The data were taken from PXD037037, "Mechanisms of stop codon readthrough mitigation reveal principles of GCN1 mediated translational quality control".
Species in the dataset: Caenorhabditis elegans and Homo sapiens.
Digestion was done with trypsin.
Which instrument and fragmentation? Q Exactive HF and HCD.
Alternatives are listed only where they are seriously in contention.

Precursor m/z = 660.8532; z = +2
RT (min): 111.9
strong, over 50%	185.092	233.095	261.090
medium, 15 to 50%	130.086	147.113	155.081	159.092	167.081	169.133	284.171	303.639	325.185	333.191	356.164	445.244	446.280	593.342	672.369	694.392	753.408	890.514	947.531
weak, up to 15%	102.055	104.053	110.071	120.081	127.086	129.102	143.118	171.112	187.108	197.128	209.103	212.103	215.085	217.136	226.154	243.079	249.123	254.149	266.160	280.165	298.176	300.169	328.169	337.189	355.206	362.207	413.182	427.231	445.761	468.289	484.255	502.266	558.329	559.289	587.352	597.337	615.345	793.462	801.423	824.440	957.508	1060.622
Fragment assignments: 147.113 y1 +K, 333.191 y2 +W, 446.280 y3 +I, 593.342 y4 +F, 694.392 y5 +T, 793.462 y6 +V, 890.514 y7 +P, 445.761 y7(2+), 947.531 y8 +G, 1060.622 y9 +L, 261.090 b2 +EM, 129.102 y1-H2O, 130.086 y1-NH3, 243.079 b2-H2O, 356.164 b3-H2O, 413.182 b4-H2O, 102.055 a1, 233.095 a2, 127.086 int GP-CO, 143.118 int LG-CO, 155.081 int GP, 169.133 int PV-CO, 171.112 int LG, 197.128 int PV, 249.123 int TF, 254.149 int GPV, 280.165 int PVT-H2O, 298.176 int PVT, 300.169 int IW, 362.207 int TFI, 445.244 int PVTF, 558.329 int PVTFI, 104.053 imm(M), 120.081 imm(F), 159.092 imm(W)
Likeliest peptide: EMLGPVTFIWK, 0.99
Elemental formula: C64H97N13O15S; Bond coverage: 9 of 10; Organism: Homo sapiens; Measured neutral mass: 1319.692 Da
Further peaks fit a co-eluting peptide: IPNIYAIGDVVAGPMLAHK/3 at m/z 660.36, with 284.171 y2, 325.185 b3, 355.206 y3, 468.289 y4, 672.369 b6, 753.408 y7, 824.440 y8, 957.508 b9